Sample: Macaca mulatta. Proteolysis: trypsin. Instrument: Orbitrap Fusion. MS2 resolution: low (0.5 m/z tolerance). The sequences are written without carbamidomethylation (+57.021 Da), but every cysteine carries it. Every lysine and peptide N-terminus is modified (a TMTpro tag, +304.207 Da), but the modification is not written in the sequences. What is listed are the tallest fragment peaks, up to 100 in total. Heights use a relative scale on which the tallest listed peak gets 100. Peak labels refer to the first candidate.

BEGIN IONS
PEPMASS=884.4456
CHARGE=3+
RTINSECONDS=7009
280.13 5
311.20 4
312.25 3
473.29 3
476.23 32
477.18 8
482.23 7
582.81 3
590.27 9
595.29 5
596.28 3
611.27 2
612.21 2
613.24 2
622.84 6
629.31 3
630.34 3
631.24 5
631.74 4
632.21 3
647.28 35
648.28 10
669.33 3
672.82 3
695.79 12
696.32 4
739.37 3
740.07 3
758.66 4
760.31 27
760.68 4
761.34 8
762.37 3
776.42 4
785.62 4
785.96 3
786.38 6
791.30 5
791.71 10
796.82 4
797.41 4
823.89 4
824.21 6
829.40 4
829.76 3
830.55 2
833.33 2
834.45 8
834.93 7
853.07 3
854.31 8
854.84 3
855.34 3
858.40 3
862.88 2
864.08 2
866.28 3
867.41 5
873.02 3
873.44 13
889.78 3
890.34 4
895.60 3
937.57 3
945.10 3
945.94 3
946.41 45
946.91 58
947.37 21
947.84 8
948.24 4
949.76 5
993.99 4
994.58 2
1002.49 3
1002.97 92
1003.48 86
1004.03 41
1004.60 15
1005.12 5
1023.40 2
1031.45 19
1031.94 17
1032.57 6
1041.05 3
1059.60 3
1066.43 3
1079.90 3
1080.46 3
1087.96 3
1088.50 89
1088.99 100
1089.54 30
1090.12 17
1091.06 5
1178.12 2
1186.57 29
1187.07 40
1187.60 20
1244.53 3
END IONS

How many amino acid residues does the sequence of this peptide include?
It contains 21 residues.

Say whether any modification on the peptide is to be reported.
No reportable modification.

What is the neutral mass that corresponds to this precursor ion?
2650.315 Da, calculated as (m/z − 1.00728) × 3.

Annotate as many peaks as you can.
* 280.13 = y(2)
* 476.23 = y(4)
* 477.18 = y(4) 13C
* 590.27 = y(5)
* 629.31 = y(6)-18
* 647.28 = y(6)
* 648.28 = y(6) 13C
* 695.79 = b(9)(2+)
* 739.37 = b(10)(2+)
* 760.31 = y(7)
* 796.82 = b(11)(2+)
* 854.31 = b(12)(2+)
* 873.44 = y(8)
* 946.91 = b(14)(2+)
* 1002.97 = b(15)(2+)
* 1031.45 = b(16)(2+)
* 1088.99 = b(17)(2+)
* 1187.07 = b(19)(2+)

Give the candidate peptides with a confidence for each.
ENFLHMSVQSDDALLGNPVNF
Certainty: 99%